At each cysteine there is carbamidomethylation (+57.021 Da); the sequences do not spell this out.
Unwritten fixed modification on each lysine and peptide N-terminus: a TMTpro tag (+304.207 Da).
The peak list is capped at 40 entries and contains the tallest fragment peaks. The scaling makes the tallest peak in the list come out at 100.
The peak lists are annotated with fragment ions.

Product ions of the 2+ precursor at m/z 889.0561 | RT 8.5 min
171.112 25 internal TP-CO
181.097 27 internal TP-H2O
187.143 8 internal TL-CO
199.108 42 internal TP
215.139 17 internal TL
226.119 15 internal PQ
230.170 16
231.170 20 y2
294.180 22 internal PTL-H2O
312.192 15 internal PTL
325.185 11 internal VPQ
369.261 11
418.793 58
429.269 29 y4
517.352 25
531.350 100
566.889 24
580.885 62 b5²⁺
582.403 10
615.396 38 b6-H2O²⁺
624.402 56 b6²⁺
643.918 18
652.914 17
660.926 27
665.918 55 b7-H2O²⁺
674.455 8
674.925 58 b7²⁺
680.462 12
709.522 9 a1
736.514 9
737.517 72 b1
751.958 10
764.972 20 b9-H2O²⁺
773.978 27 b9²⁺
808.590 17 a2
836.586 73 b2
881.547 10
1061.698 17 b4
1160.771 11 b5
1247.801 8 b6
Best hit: KVPQVSTPTLV (firm)
Modified residues: only the fixed ones; Formula: C69[13C]14H143N15[15N]4O22; Calculated monoisotopic mass: 1776.1006 Da; Matched intensity: 68%; Bond coverage: 7 of 10; Precursor neutral mass: 1776.098 Da; Cleavage: one end was not made by the enzyme

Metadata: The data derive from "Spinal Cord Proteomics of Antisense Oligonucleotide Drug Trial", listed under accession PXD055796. Sample: Homo sapiens. Conditions of this sample: run type: fraction series; material: spinal cord tissue; extract: high-pH reversed-phase peptide fraction; fraction: 23. Enzyme: trypsin. Spectra were acquired by HCD fragmentation; the instrument was Orbitrap Astral.